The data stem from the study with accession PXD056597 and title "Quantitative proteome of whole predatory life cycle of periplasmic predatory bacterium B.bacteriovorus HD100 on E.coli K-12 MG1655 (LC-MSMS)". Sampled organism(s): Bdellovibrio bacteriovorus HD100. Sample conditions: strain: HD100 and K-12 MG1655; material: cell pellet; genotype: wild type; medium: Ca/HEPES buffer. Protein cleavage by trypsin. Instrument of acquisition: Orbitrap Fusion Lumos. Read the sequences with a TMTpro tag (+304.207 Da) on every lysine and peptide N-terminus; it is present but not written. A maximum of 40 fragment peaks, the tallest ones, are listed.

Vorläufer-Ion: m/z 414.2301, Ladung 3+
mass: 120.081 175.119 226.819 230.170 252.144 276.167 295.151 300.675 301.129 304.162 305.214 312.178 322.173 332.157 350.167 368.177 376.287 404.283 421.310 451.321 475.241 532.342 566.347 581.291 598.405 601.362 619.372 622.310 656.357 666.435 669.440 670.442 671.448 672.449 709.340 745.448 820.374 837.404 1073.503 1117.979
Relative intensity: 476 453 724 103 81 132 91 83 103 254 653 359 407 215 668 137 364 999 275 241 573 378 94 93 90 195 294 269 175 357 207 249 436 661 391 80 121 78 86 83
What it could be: {"VQSFYHR": 0.99}
Mods: only the fixed ones
Calculated monoisotopic mass: 1239.6685 Da
Precursor error: -0.0 ppm
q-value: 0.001
Organism: Bdellovibrio bacteriovorus
Observed mass: 1239.668 Da
Peak assignments: 404.283 b1, 305.214 tag ion, 475.241 y3, 120.081 immonium F, 175.119 y1, 709.340 y5, 532.342 b2, 376.287 a1, 312.178 y2, 619.372 b3, 622.310 y4, 601.362 b3-H2O, 820.374 y6-NH3, 301.129 int YH, 295.151 y2-NH3, 837.404 y6